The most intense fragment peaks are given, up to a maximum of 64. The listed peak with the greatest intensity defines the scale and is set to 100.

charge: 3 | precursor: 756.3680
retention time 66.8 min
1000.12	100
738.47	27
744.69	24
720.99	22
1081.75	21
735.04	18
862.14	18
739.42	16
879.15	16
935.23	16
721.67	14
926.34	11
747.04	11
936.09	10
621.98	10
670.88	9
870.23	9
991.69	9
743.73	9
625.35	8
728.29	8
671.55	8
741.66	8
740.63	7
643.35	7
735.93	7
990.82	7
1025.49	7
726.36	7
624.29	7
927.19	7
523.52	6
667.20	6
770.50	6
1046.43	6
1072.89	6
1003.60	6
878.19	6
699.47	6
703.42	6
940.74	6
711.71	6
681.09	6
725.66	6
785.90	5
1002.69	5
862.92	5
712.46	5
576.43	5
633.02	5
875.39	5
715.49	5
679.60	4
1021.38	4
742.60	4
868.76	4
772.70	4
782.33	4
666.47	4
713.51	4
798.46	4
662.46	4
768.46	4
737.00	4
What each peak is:
ion	m/z
b17++	1000.12
b18++	1081.75
b15++	879.15
y7+	926.34
b11++	621.98
y8+	1025.49
y7+ isotope	927.19
b9+	1046.43
y6+	798.46
Peptide matches:
  MIENTAKEEPVVQTWLEYS [firm]
Modifications: none
Calculated mass: 2266.0828 Da
Cleavages seen: 7 of 18
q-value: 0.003

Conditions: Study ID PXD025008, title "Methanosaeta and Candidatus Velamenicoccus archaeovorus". Conditions of this sample: run type: fraction series; organism: Methanosaeta and Candidatus Velamenicoccus archaeovorus (enrichment culture); material: cells; medium: methanogenic medium with limonene as carbon source; extract: 10 000 S pellet (10kS cells); fraction: gel slice 01. enzyme=trypsin. Mass spectrometer: LTQ Orbitrap Velos. Fragmentation method: CID. Expect fragment mass errors of up to 0.5 m/z.